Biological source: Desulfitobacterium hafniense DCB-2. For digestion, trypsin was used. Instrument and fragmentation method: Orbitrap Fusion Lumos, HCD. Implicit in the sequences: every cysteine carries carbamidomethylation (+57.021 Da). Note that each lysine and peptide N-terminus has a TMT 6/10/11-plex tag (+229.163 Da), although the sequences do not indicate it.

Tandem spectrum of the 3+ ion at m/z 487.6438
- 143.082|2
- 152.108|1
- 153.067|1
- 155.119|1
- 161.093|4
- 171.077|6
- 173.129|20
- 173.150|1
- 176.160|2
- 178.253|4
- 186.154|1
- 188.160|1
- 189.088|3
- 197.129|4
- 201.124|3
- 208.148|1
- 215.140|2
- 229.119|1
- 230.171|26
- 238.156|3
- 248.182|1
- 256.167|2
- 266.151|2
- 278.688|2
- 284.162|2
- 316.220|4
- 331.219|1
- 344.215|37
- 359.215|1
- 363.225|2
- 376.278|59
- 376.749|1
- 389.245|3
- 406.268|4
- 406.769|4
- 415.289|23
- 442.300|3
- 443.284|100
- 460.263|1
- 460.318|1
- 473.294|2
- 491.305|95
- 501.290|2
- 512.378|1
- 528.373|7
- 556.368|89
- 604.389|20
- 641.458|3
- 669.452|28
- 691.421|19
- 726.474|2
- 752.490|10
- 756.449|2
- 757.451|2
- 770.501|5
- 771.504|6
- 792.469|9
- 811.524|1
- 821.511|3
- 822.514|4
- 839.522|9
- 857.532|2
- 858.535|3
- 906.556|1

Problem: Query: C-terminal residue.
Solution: K (lysine).

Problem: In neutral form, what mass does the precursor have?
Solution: Subtract 1.00728 from the m/z and multiply the result by 3: 1459.910 Da.

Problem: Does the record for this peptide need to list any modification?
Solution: No, there is none to report.

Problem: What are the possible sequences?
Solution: NVLLTSIDK
Match confidence: very high
Other contenders: n/a

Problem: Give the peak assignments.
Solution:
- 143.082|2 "?"
- 152.108|1 "?"
- 153.067|1 "?"
- 155.119|1 "?"
- 161.093|4 "int. TS-CO"
- 171.077|6 "int. TS-H2O"
- 173.129|20 "int. SI-CO"
- 173.150|1 "?"
- 176.160|2 "?"
- 178.253|4 "?"
- 186.154|1 "?"
- 188.160|1 "?"
- 189.088|3 "int. TS"
- 197.129|4 "int. LT-H2O"
- 201.124|3 "int. SI"
- 208.148|1 "?"
- 215.140|2 "int. LT"
- 229.119|1 "int. ID"
- 230.171|26 "cleaved tag"
- 238.156|3 "?"
- 248.182|1 "?"
- 256.167|2 "?"
- 266.151|2 "?"
- 278.688|2 "?"
- 284.162|2 "?"
- 316.220|4 "a1"
- 331.219|1 "?"
- 344.215|37 "b1"
- 359.215|1 "?"
- 363.225|2 "?"
- 376.278|59 "y1"
- 376.749|1 "?"
- 389.245|3 "?"
- 406.268|4 "?"
- 406.769|4 "?"
- 415.289|23 "a2"
- 442.300|3 "?"
- 443.284|100 "b2"
- 460.263|1 "?"
- 460.318|1 "?"
- 473.294|2 "y2-H2O"
- 491.305|95 "y2"
- 501.290|2 "?"
- 512.378|1 "?"
- 528.373|7 "a3"
- 556.368|89 "b3"
- 604.389|20 "y3"
- 641.458|3 "a4"
- 669.452|28 "b4"
- 691.421|19 "y4"
- 726.474|2 "?"
- 752.490|10 "b5-H2O"
- 756.449|2 "?"
- 757.451|2 "?"
- 770.501|5 "b5"
- 771.504|6 "?"
- 792.469|9 "y5"
- 811.524|1 "?"
- 821.511|3 "?"
- 822.514|4 "?"
- 839.522|9 "b6-H2O"
- 857.532|2 "b6"
- 858.535|3 "b6 M+1"
- 906.556|1 "?"

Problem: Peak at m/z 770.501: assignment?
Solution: m/z 770.501, ion b5, the first 5 residues (NVLLT), charge 1+.